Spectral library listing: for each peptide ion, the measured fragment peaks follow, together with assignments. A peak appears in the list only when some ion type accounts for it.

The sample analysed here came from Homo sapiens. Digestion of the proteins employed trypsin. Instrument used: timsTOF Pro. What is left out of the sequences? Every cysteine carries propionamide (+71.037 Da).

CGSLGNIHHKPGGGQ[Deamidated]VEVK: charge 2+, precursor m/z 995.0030
375.230 10 y3
432.186 13 b4
474.290 14 y4
637.339 11 y12++
774.391 11 y8
836.368 16 b8-NH3
853.409 13 b8
870.462 13 y17-H2O++
871.450 100 y9
872.409 21 b17++
921.946 28 b18++
985.997 70 parent-H2O++
986.482 17 parent-NH3++
990.454 17 b9
999.551 14 y10
1118.543 21 b10
1119.566 32 y11-NH3
1136.609 18 y11
1273.656 10 y12
Estimated confidence: probable

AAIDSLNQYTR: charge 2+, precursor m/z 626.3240
276.167 4 y2
300.155 4 internal AID
353.183 15 b4-H2O
439.232 13 y3
458.229 4 b5
555.285 3 y9++
567.288 22 y4
664.305 7 y5-NH3
681.332 54 y5
794.415 33 y6
864.421 4 y7-NH3
881.448 57 y7
978.469 6 y8-H2O
979.456 13 y8-NH3
996.474 100 y8
1091.549 4 y9-H2O
1109.557 15 y9
1110.562 16 y9 isotope
Estimated confidence: confident